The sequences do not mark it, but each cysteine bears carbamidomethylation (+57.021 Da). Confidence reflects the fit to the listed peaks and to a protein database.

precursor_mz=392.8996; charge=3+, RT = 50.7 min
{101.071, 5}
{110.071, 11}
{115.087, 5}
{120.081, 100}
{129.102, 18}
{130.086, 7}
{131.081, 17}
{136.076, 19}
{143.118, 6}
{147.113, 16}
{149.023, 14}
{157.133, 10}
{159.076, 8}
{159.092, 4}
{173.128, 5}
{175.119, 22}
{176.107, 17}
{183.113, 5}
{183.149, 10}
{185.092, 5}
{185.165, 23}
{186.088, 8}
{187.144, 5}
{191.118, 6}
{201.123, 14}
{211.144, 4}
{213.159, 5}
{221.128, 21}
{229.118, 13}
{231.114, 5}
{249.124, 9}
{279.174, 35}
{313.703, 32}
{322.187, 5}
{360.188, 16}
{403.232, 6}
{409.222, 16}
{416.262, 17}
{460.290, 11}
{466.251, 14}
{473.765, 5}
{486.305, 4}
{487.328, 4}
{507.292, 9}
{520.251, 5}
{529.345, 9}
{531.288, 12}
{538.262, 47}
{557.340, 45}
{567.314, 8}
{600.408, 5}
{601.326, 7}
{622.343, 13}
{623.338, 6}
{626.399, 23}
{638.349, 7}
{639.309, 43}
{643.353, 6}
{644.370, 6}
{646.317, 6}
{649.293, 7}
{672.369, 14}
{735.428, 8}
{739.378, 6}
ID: VIQTLGVGPHR
Reliability: 0.90
Precursor mass error: -0.4 ppm
Intensity explained: 12%
Observed mass: 1175.677 Da
Order taken from the database: V1-I2, Q3-T4, G6-V7, G8-H10
Assigned peaks:
mz,ion
101.071,imm Q
110.071,imm H
175.119,y1
185.165,a2
213.159,b2
466.251,y4
473.765,y9-H2O 2+
622.343,y6
735.428,y7

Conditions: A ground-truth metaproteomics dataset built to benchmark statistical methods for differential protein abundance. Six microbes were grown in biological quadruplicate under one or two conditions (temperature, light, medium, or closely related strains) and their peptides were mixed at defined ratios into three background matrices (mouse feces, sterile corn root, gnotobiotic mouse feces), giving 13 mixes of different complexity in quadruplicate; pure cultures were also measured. Proteins were cut into peptides with trypsin. The instrument in this experiment was Orbitrap Exploris 480; ions were fragmented by HCD.